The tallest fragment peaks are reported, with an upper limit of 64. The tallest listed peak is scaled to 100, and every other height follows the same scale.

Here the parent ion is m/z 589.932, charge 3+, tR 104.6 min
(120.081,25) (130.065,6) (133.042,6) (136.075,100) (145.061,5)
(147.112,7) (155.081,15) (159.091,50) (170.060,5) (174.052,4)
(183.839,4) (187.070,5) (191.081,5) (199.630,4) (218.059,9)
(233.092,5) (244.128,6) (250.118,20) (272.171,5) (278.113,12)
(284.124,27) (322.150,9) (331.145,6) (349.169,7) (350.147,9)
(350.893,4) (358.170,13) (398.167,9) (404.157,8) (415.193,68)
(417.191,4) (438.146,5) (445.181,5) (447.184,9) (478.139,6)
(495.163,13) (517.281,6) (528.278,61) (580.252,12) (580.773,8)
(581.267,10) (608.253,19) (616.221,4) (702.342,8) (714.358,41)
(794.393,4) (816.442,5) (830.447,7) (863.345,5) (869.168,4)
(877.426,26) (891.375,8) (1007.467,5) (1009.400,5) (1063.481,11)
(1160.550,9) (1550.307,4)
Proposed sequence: NYC(+57.02)GLPGEYWLGND(-18.01)K
Certainty: strong, 90%
Alternative assignments: none
Molecular formula: C80H110N20O24S; Backbone bonds with an ion: 12 of 14; Measured neutral mass: 1766.774 Da; Residues the ladder does not order: N1-Y2, G7-E8
Fragment annotation:
133.042,imm C(cam)
136.075,imm Y
147.112,y1
155.081,int PG
159.091,imm W
187.070,int GE
218.059,int C(+57.02)G
244.128,y2
250.118,a2
278.113,b2
284.124,int PGE
331.145,int C(+57.02)GL
349.169,y6-NH3^2+
350.147,int YW
358.170,y3
398.167,y4-NH3
415.193,y4
438.146,b3
478.139,b4-NH3
495.163,b4
528.278,y5
580.252,a5
580.773,y10^2+
608.253,b5
714.358,y6
877.426,y7
891.375,b8
1063.481,y9
1160.550,y10

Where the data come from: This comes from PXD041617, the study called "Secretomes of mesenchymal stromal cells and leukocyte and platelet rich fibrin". Organism: Homo sapiens. The sample: material: L-PRF conditioned medium; extract: conditioned medium, 3 kDa ultrafiltration. The peptides come from proteins digested with trypsin. Fragmentation by HCD; spectra measured on LTQ Orbitrap Elite.